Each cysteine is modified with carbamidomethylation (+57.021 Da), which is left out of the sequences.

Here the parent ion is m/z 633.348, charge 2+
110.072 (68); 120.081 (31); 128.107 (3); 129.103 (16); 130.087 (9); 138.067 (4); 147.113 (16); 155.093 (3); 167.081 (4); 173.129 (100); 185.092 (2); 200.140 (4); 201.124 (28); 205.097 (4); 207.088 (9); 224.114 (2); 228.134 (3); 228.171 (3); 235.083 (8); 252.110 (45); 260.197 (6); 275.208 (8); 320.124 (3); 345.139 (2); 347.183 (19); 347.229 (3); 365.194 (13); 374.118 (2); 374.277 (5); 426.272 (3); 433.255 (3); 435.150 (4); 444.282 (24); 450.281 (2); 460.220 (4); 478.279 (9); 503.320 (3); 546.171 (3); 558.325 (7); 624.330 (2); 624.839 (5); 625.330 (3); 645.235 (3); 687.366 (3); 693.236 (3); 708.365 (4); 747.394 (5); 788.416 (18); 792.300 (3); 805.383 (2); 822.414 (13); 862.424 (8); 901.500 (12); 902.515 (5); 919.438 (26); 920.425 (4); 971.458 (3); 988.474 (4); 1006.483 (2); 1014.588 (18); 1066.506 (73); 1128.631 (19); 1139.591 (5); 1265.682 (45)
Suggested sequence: HNLITENPSLK (high)
Cleavage: one end was not made by the enzyme
Stretches of unproven order: none
Peak labels:
110.072 (68) H immonium; 120.081 (31) n/a; 128.107 (3) n/a; 129.103 (16) y1-H2O; 130.087 (9) y1-NH3; 138.067 (4) n/a; 147.113 (16) y1; 155.093 (3) n/a; 167.081 (4) internal PS-H2O; 173.129 (100) internal SL-CO; 185.092 (2) internal PS; 200.140 (4) internal NL-CO; 201.124 (28) internal SL; 205.097 (4) n/a; 207.088 (9) n/a; 224.114 (2) a2; 228.134 (3) internal NL; 228.171 (3) n/a; 235.083 (8) b2-NH3; 252.110 (45) b2; 260.197 (6) y2; 275.208 (8) n/a; 320.124 (3) n/a; 345.139 (2) internal TEN; 347.183 (19) b3-H2O; 347.229 (3) y3; 365.194 (13) b3; 374.118 (2) n/a; 374.277 (5) n/a; 426.272 (3) y4-H2O; 433.255 (3) n/a; 435.150 (4) n/a; 444.282 (24) y4; 450.281 (2) a4; 460.220 (4) n/a; 478.279 (9) b4; 503.320 (3) n/a; 546.171 (3) n/a; 558.325 (7) y5; 624.330 (2) n/a; 624.839 (5) precursor-NH3²⁺; 625.330 (3) n/a; 645.235 (3) n/a; 687.366 (3) y6; 693.236 (3) n/a; 708.365 (4) b6; 747.394 (5) n/a; 788.416 (18) y7; 792.300 (3) n/a; 805.383 (2) b7-NH3; 822.414 (13) b7; 862.424 (8) n/a; 901.500 (12) y8; 902.515 (5) n/a; 919.438 (26) n/a; 920.425 (4) n/a; 971.458 (3) n/a; 988.474 (4) n/a; 1006.483 (2) n/a; 1014.588 (18) y9; 1066.506 (73) n/a; 1128.631 (19) y10; 1139.591 (5) n/a; 1265.682 (45) precursor

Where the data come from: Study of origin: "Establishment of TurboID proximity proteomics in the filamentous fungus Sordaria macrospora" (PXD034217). The biological source of the sample is Sordaria macrospora. Experimental condition: material: mycelium; medium: Sordaria Westergaard's medium with 50 nM biotin and 40 mg/L arginine; time: 4 days growth; treatment: biotin boost 10 µM, 30 min; extract: biotin affinity purification (Strep-Tactin). Enzyme used for proteolysis: trypsin. Instrument: Q Exactive HF. These are deconvoluted peaks, so an ion of higher charge, the precursor included, can appear at its 1+ m/z.